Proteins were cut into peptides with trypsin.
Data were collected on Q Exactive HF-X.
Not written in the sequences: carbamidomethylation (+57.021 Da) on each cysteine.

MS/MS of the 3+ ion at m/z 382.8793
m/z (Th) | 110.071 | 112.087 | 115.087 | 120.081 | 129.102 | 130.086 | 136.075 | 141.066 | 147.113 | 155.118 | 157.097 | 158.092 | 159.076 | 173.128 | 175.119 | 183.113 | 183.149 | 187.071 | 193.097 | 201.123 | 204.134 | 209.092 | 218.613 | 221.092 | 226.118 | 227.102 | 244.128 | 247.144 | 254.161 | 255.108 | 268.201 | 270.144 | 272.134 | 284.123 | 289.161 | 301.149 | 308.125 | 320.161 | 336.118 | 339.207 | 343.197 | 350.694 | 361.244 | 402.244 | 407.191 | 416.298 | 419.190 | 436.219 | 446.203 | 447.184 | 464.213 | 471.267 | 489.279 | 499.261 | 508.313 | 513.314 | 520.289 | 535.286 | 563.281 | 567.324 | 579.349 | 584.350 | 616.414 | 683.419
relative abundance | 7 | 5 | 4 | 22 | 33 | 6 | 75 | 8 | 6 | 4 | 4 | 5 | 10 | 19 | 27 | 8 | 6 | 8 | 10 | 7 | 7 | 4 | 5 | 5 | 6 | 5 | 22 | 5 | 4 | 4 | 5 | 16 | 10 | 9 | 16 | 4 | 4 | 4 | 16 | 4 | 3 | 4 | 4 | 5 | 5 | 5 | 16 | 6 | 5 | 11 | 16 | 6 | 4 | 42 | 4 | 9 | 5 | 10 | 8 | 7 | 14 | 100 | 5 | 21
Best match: KDGYVLS[-18.0106]LNR (prob. 0.85)
Elemental formula: C51H83N15O15
Theoretical neutral mass: 1145.6193 Da
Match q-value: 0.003
Measured neutral mass: 1145.616 Da
Explained peaks:
m/z 175.119: y1
m/z 289.161: y2
m/z 402.244: y3
m/z 471.267: y4
m/z 584.350: y5
m/z 683.419: y6
m/z 244.128: b2
m/z 301.149: b3
m/z 464.213: b4
m/z 563.281: b5
m/z 158.092: y1-NH3
m/z 272.134: y2-NH3
m/z 567.324: y5-NH3
m/z 226.118: b2-H2O
m/z 227.102: b2-NH3
m/z 284.123: b3-NH3
m/z 446.203: b4-H2O
m/z 447.184: b4-NH3
m/z 436.219: a4
m/z 535.286: a5
m/z 155.118: internal LS[-18.0106]-CO
m/z 183.113: internal LS[-18.0106]
m/z 193.097: internal GY-CO
m/z 221.092: internal GY
m/z 320.161: internal GYV
m/z 336.118: internal DGY
m/z 112.087: Imm-R-NH3
m/z 136.075: Imm-Y